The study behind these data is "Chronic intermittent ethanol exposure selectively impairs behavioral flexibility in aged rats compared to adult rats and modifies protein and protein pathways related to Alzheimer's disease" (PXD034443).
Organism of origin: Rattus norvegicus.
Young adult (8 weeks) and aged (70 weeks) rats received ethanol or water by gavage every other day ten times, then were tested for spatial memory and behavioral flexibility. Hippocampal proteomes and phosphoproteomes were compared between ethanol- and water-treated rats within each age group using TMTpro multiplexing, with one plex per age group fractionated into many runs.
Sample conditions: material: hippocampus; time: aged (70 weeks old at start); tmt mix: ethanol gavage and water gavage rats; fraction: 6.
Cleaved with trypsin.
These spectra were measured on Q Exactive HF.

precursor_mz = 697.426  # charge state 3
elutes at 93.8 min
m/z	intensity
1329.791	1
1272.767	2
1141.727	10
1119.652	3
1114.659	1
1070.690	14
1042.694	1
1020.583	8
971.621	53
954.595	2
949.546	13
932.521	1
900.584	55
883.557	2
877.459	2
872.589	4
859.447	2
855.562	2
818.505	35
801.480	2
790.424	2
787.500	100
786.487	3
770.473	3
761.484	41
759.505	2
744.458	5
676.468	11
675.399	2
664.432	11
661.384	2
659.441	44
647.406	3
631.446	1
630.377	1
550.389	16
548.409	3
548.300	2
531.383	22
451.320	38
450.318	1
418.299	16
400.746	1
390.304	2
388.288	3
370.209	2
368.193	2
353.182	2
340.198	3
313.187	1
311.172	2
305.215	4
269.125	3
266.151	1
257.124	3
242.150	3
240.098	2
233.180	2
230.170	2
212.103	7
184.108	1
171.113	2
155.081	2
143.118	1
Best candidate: [TMTpro]-ILQQLAVAMGPNVK[TMTpro]
Probability: 0.99
Chemical formula: C82[13C]14H166N20[15N]4O24S
Theoretical neutral mass: 2089.2579 Da
Bonds covered: 13 of 13
Protein match: Cytoskeleton-associated protein 5 (Ckap5, A0A8I6ALB1)
Residues: 923-936
Precursor neutral mass: 2089.256 Da
Cleavage: one end was not made by the enzyme
Stretches of unproven order: none
Marked peaks: 451.320 = y1; 550.389 = y2; 664.432 = y3; 761.484 = y4; 818.505 = y5; 949.546 = y6; 1020.583 = y7; 1119.652 = y8; 418.299 = b1; 531.383 = b2; 659.441 = b3; 787.500 = b4; 900.584 = b5; 971.621 = b6; 1070.690 = b7; 1141.727 = b8; 1272.767 = b9; 1329.791 = b10; 647.406 = y3-NH3; 744.458 = y4-NH3; 801.480 = y5-NH3; 932.521 = y6-NH3; 770.473 = b4-NH3; 883.557 = b5-NH3; 954.595 = b6-NH3; 390.304 = a1; 631.446 = a3; 759.505 = a4; 872.589 = a5; 1042.694 = a7; 143.118 = int(AV-CO); 155.081 = int(GP); 171.113 = int(AV); 184.108 = int(PN-CO); 212.103 = int(PN); 242.150 = int(LQ); 257.124 = int(QQ); 269.125 = int(GPN); 311.172 = int(PNV); 313.187 = int(QLA); 368.193 = int(GPNV); 370.209 = int(LQQ); 305.215 = intact tag